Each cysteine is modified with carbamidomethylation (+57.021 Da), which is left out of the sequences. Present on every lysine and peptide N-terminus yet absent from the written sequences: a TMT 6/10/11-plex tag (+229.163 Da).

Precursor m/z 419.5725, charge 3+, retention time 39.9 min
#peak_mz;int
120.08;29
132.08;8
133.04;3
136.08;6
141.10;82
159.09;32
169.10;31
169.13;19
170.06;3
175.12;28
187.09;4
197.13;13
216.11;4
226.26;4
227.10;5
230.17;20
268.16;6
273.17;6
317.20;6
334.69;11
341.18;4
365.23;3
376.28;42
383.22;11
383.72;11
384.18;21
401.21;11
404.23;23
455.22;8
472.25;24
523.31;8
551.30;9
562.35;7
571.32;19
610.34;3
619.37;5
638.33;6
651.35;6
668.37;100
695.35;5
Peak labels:
* 376.28 = y1
* 159.09 = imm. W
* 120.08 = imm. F
* 404.23 = b2
* 230.17 = intact tag
* 551.30 = b3
* 523.31 = a3
* 562.35 = y2
* 638.33 = b4
* 273.17 = y2-NH3++
* 317.20 = b1
* 695.35 = b5
* 619.37 = y3
* 610.34 = a4
Shortlist:
1) SSFSGWK (confident)
Intensity explained: 31%
Bond coverage: 6 of 6
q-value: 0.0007
Protein match: Testis-expressed protein 10 (TEX10, Q9NXF1)
Taxon: Homo sapiens
Observed mass: 1255.696 Da

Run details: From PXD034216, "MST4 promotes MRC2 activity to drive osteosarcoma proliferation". Species of origin: Homo sapiens. Protease for the digest: trypsin. MS instrument: Orbitrap Fusion | fragmentation: HCD.